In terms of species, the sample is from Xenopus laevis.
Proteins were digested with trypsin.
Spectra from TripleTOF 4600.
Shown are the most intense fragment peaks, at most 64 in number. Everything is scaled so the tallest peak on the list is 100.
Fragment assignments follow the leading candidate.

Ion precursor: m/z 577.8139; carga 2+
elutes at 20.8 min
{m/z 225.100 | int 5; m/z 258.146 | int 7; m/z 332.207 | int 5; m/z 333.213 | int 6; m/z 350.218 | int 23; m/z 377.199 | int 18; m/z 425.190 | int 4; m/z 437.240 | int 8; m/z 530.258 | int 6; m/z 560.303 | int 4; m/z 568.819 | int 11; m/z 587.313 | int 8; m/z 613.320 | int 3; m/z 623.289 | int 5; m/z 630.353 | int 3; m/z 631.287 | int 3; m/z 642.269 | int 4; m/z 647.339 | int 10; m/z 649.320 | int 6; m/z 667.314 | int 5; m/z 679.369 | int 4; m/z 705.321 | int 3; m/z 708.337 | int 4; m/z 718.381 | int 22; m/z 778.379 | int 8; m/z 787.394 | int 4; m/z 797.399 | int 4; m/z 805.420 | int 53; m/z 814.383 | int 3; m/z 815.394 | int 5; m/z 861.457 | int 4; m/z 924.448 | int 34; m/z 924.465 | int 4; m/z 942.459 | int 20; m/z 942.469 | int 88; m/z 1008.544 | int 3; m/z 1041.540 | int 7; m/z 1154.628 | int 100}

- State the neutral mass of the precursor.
  Neutral mass = 2 × (m/z − 1.00728) = 1153.613 Da.

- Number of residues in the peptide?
  It has 11 residues.

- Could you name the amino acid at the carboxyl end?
  K, that is, lysine.

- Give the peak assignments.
  precursor+ 1154.628
y8+ 805.420
y9-H2O+ 924.448
b3+ 350.218
y7+ 718.381
y9+ 942.459
y3+ 377.199
precursor-H2O++ 568.819
y6+ 647.339
y10+ 1041.540
y2-H2O+ 258.146
int. HS 225.100
b3-H2O+ 332.207
b7+ 679.369
y8-H2O+ 787.394
b9-H2O+ 861.457

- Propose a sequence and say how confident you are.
  LVHSAGNVTEK
Match confidence: 99%